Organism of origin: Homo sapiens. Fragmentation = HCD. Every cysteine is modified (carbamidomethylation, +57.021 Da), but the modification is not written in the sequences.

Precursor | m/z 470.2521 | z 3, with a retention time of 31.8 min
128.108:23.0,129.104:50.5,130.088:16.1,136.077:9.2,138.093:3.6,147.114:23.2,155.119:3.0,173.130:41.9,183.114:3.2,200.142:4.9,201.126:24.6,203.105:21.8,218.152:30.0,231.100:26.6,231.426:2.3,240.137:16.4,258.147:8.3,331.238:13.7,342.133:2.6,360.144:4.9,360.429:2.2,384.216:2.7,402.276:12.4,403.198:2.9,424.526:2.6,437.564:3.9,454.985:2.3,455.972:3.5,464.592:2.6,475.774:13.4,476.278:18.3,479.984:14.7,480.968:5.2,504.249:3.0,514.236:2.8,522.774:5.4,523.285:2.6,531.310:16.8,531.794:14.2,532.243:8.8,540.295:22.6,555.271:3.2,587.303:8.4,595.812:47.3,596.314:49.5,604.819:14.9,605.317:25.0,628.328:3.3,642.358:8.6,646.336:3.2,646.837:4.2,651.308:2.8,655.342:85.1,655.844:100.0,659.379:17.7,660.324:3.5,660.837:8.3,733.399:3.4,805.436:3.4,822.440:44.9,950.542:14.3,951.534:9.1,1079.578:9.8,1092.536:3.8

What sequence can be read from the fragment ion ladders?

The precursor's neutral mass is 1407.734 Da, given m/z 470.2521 and charge 3+.

The y series goes from the C-terminus, and its starting value is water plus a proton (19.018):
y1 147.114: +128.096 = K
y2 218.152: +71.038 = A
y3 331.238: +113.086 = L/I
y4 402.276: +71.038 = A
y6 659.379: +257.103 = perhaps A + W, or C(+57.02) + P, or E + Q (order unknown)
y7 822.440: +163.061 = Y
y8 950.542: +128.102 = K
y9 1079.578: +129.036 = E
Delta mass, final y ion to intact peptide (MH+): 329.16 = a gap, not read here

b-ion series, N-terminus onward, starting at 1.007 (a proton):
b2 201.126: +200.119 = perhaps L/I + S, or T + V (order unknown)
b ion 587.303: +386.177 = a gap, not read here

b 201.126 plus y 1079.578 differs from the neutral mass plus two protons by 129.05 = E

Putting the steps together: <200.119>EEKY<257.103>ALAK. This is not a full sequence. L is written for L/I.

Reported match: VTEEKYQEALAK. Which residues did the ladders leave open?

VT weighs 200.116, for the gap of 200.119.
QE weighs 257.101, for the gap of 257.103.
Its calculated mass is 1407.725 Da, and the precursor gives 1407.734.

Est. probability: 99%
Annotation: 147.114 is y1+, 218.152 is y2+, 331.238 is y3+, 402.276 is y4+, 659.379 is y6+, 822.440 is y7+, 950.542 is y8+, 475.774 is y8++, 1079.578 is y9+, 540.295 is y9++, 604.819 is y10++, 655.342 is y11++, 201.126 is b2+, 587.303 is b5+, 504.249 is b8++, 129.104 is y1-H2O+, 130.088 is y1-NH3+, 200.142 is y2-H2O+, 642.358 is y6-NH3+, 595.812 is y10-H2O++, 646.336 is y11-H2O++, 646.837 is y11-NH3++, 183.114 is b2-H2O+, 173.130 is a2+, 203.105 is TE-CO internal, 231.100 is TE internal, 240.137 is EK-H2O internal, 258.147 is EK internal, 342.133 is TEE-H2O internal, 360.144 is TEE internal, 136.077 is Imm-Y, 596.314 is y10-H2O++ isotope, 655.844 is y11++ isotope